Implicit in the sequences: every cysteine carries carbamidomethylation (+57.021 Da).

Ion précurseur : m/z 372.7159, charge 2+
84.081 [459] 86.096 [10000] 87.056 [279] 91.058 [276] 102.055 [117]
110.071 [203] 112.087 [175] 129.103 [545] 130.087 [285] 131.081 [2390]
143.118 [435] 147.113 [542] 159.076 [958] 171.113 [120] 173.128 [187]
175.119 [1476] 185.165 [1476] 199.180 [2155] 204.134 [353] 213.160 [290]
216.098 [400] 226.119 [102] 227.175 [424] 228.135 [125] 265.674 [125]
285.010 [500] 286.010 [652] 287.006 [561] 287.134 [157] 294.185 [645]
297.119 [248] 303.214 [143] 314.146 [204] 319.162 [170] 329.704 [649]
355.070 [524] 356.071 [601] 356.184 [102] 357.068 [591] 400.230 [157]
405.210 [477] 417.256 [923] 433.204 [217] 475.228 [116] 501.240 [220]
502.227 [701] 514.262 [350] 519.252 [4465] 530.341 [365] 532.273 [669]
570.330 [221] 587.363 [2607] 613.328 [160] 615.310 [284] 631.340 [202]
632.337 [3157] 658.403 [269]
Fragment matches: y1 147.113, y2 204.134, y3 319.162, y4 433.204, y5 532.273, y6 631.340, b2 213.160, y1-H2O 129.103, y1-NH3 130.087, y5-H2O 514.262, y6-H2O 613.328, a2 185.165, K-NH3 immonium 84.081, L/I immonium 86.096, N immonium 87.056
Shortlist:
1. LVVNDGK (very strong, 99%)
Monoisotopic mass: 743.4178 Da | Mass error: -0.7 ppm | Matched intensity: 35% | Species: Bombyx mori | Observed mass: 743.417 Da

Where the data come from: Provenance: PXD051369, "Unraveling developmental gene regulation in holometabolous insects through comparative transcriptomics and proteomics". The specimen is from Bombyx mori. Sample conditions: material: whole animal; time: egg, freshly laid (white); stage: egg. For digestion, trypsin was used. Instrument = Orbitrap Exploris 480; fragmentation = HCD.